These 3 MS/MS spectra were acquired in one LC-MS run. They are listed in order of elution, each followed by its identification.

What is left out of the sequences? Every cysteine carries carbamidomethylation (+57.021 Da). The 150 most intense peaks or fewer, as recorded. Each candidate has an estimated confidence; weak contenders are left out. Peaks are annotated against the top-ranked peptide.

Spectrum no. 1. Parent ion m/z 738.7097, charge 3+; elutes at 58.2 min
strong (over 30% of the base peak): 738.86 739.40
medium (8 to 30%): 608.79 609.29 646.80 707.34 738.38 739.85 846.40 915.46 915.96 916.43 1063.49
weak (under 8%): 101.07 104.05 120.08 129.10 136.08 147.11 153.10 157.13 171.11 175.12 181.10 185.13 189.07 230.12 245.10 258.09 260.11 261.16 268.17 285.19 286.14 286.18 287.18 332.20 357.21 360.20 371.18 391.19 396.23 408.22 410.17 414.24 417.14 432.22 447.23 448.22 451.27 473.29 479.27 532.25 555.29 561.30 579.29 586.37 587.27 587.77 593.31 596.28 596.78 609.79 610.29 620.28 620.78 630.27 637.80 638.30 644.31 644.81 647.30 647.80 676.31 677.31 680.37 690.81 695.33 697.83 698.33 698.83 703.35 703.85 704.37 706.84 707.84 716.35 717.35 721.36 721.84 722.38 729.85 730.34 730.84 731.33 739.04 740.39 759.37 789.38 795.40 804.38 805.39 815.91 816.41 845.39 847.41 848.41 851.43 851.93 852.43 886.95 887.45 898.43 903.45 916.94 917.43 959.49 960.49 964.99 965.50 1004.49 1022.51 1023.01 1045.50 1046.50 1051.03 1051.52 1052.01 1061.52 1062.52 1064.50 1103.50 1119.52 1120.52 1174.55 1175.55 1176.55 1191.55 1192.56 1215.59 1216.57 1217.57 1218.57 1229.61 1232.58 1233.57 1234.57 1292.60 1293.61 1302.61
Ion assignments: 175.12 (y1+), 680.37 (y6+), 795.40 (y7+), 759.37 (y13++), 815.91 (y14++), 851.43 (y15++), 886.95 (y16++), 915.46 (y17++), 964.99 (y18++), 1022.51 (y19++), 171.11 (b2+), 286.14 (b3+), 153.10 (b2-H2O+), 637.80 (b13-NH3++), 101.07 (Imm-Q), 136.08 (Imm-Y), 638.30 (b13-NH3++ iso1), 816.41 (y14++ iso1), 851.93 (y15++ iso1), 852.43 (y15++ iso2), 887.45 (y16++ iso1), 915.96 (y17++ iso1), 965.50 (y18++ iso1), 1023.01 (y19++ iso1)
Call: LGDVGAAIQEHAEKN[Deamidated]GYSVVR
Match confidence: 85%
Molecular formula: C95H152N28O33
Calculated mass: 2213.1077 Da
Mass error: -0.2 ppm

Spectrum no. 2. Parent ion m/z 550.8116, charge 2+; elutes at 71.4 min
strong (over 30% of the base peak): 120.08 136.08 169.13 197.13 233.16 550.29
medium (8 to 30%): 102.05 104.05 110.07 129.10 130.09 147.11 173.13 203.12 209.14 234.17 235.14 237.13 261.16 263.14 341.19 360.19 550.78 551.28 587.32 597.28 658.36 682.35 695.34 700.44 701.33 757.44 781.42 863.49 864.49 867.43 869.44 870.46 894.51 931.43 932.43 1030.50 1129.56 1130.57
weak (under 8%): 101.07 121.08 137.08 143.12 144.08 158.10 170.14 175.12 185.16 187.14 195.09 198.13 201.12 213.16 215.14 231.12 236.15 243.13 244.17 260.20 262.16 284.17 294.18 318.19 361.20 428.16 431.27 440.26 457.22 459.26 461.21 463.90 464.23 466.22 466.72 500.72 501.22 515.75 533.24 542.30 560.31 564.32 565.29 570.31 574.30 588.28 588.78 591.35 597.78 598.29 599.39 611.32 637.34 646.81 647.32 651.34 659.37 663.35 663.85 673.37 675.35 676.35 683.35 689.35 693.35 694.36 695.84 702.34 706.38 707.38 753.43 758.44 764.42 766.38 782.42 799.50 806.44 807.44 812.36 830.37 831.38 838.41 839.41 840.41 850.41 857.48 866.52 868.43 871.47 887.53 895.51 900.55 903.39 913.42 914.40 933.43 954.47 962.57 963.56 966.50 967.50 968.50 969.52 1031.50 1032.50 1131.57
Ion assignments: 147.11 (y1+), 294.18 (y2+), 651.34 (y5+), 764.42 (y6+), 863.49 (y7+), 962.57 (y8+), 237.13 (b2+), 564.32 (b5+), 693.35 (b6+), 806.44 (b7+), 129.10 (y1-H2O+), 130.09 (y1-NH3+), 318.19 (b3-H2O+), 675.35 (b6-H2O+), 209.14 (a2+), 102.05 (Imm-E), 110.07 (Imm-H), 120.08 (Imm-F), 121.08 (Imm-F iso1), 676.35 (b6-H2O+ iso1), 694.36 (b6+ iso1), 807.44 (b7+ iso1), 864.49 (y7+ iso1)
Call: HVVLDELFK at M+1
Match confidence: 90%
Molecular formula: C52H82N12O14
Calculated mass: 1098.6073 Da

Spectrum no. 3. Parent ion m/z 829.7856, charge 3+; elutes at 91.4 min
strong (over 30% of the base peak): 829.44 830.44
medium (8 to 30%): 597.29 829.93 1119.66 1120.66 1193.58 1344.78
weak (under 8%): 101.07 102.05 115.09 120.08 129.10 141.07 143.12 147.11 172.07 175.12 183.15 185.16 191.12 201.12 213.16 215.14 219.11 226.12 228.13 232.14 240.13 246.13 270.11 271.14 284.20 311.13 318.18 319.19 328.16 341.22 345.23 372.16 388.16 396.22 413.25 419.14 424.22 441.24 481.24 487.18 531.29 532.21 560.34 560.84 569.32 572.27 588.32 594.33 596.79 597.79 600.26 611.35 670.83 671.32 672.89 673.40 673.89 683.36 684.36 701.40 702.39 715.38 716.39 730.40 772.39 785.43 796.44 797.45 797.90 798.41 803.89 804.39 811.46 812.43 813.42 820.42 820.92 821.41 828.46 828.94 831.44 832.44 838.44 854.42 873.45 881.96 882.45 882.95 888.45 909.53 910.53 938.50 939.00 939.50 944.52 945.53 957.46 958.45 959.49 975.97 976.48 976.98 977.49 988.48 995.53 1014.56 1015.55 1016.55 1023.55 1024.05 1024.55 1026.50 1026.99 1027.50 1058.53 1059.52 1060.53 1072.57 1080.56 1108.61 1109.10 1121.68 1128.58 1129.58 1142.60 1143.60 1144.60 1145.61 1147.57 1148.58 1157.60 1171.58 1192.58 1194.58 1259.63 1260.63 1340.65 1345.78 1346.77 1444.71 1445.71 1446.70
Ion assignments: 175.12 (y1+), 232.14 (y2+), 345.23 (y3+), 569.32 (y5+), 683.36 (y6+), 796.44 (y7+), 909.53 (y8+), 1119.66 (y10+), 560.34 (y10++), 1344.78 (y12+), 672.89 (y12++), 730.40 (y13++), 838.44 (y15++), 881.96 (y16++), 938.50 (y17++), 1023.55 (y19++), 1108.61 (y21++), 172.07 (b2+), 271.14 (b3+), 328.16 (b4+), 441.24 (b5+), 611.35 (b7+), 811.46 (b9+), 873.45 (y16-NH3++), 1014.56 (y19-H2O++), 311.13 (b4-NH3+), 424.22 (b5-NH3+), 481.24 (b6-NH3+), 594.33 (b7-NH3+), 413.25 (a5+), 228.13 (internal GIG), 284.20 (internal IGI), 341.22 (internal IIN), 419.14 (internal SDTD), 101.07 (Imm-Q), 560.84 (y10++ iso1), 673.40 (y12++ iso1), 673.89 (y12++ iso2), 684.36 (y6+ iso1), 797.45 (y7+ iso1), 910.53 (y8+ iso1), 939.00 (y17++ iso1), 939.50 (y17++ iso2), 1024.05 (y19++ iso1), 1024.55 (y19++ iso2), 1109.10 (y21++ iso1), 1120.66 (y10+ iso1), 1121.68 (y10+ iso2), 1345.78 (y12+ iso1), 1346.77 (y12+ iso2)
Call: GNVGIGIISDTDPQPIIINSHLGR at M+1
Match confidence: 99%
Molecular formula: C108H180N32O35
Calculated mass: 2485.3289 Da

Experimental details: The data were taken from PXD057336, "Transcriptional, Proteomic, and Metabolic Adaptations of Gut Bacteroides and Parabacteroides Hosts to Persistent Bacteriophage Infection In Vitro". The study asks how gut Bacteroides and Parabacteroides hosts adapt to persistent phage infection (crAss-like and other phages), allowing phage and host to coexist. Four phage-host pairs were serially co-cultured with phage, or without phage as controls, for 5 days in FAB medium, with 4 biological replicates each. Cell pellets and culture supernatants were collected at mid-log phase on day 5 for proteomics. Proteins were subjected to digestion with trypsin. Run on Orbitrap Exploris 480, fragmented with HCD.